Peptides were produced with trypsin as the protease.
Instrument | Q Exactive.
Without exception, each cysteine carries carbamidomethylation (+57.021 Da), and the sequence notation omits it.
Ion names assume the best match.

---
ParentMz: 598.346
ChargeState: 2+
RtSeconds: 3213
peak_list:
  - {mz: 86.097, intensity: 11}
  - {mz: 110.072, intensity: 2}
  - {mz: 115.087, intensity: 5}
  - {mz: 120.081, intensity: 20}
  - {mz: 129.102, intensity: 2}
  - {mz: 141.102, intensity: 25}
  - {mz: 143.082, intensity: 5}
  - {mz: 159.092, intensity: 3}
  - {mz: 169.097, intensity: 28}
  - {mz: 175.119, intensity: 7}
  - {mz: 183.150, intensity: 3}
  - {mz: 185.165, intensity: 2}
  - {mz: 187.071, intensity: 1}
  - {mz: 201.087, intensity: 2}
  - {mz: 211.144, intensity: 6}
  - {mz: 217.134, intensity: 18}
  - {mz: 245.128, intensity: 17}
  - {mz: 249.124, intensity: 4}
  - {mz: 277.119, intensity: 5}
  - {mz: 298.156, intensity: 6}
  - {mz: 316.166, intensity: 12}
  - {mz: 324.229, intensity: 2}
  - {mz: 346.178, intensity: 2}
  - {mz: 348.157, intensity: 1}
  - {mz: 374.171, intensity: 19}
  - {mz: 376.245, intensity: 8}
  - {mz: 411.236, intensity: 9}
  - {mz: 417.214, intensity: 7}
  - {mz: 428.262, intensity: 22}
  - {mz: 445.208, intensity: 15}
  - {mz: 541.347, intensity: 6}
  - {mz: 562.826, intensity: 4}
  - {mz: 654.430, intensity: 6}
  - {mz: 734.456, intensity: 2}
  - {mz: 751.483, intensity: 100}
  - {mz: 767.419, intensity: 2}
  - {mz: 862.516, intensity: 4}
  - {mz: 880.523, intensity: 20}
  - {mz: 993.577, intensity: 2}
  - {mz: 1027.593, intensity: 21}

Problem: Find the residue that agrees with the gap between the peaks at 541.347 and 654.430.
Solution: Observed 113.083, residue mass 113.084, matched to leucine or isoleucine (L/I).

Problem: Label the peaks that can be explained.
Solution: 175.119 -> y1 +R | 428.262 -> y4 +PGV | 541.347 -> y5 +L | 654.430 -> y6 +L | 751.483 -> y7 +P | 376.245 -> y7++ | 880.523 -> y8 +E | 1027.593 -> y9 +F | 562.826 -> y10++ +P | 169.097 -> b2 +AP | 316.166 -> b3 +F | 445.208 -> b4 +E | 411.236 -> y4-NH3 | 734.456 -> y7-NH3 | 862.516 -> y8-H2O | 298.156 -> b3-H2O | 141.102 -> a2 | 417.214 -> a4 | 183.150 -> int(PL-CO) | 211.144 -> int(PL) | 217.134 -> int(PF-CO) | 245.128 -> int(PF) | 249.124 -> int(FE-CO) | 277.119 -> int(FE) | 324.229 -> int(PLL) | 374.171 -> int(PFE) | 86.097 -> imm L/I | 120.081 -> imm F

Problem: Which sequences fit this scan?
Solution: {"APFEPLLPGVR": "99%"}

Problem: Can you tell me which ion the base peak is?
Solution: The ion at m/z 751.483 is y7, corresponding to the last 7 residues (PLLPGVR), charge 1+.